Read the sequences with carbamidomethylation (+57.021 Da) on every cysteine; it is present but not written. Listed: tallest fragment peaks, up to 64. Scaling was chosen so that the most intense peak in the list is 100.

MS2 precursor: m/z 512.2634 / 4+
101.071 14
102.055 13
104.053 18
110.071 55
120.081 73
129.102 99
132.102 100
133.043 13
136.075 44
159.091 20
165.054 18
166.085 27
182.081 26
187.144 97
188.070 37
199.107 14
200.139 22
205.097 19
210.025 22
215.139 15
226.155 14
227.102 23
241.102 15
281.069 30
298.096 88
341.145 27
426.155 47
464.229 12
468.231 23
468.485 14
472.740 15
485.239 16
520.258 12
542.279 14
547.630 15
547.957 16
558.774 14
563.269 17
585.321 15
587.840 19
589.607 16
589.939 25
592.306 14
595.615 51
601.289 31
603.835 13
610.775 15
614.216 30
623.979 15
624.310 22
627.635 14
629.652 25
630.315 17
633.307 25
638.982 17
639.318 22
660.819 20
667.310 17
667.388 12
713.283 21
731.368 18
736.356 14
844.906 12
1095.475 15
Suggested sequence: CHQMGVVHRDLKPENLL (prob. 0.99)
Modifications: only the fixed ones | Elemental formula: C87H144N28O25S2 | Matched intensity: 36% | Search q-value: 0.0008 | Precursor neutral mass: 2045.024 Da | Cleavage: one end was not made by the enzyme
Peaks accounted for:
132.102	y1+
298.096	b2+
110.071	H immonium
426.155	b3+
601.289	b15+++
614.216	b5+
341.145	int. PEN
639.318	b16+++ 13C
713.283	b6+
104.053	M immonium
731.368	b12++
667.310	b11++
563.269	b14+++
638.982	b16+++
585.321	y5+
610.775	b10++
101.071	Q immonium
133.043	a1+
102.055	E immonium
667.388	y11++
520.258	b13+++

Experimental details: Taxon: Homo sapiens. Sample conditions: material: prefrontal cortex, sarkosyl-insoluble filament extract; clinical group: FTLD-TDP type C; extract: sarkosyl-insoluble, chymotrypsin digest; fraction: 4. Cleaved with chymotrypsin. Mass spectrometer Q Exactive Plus, fragmentation HCD.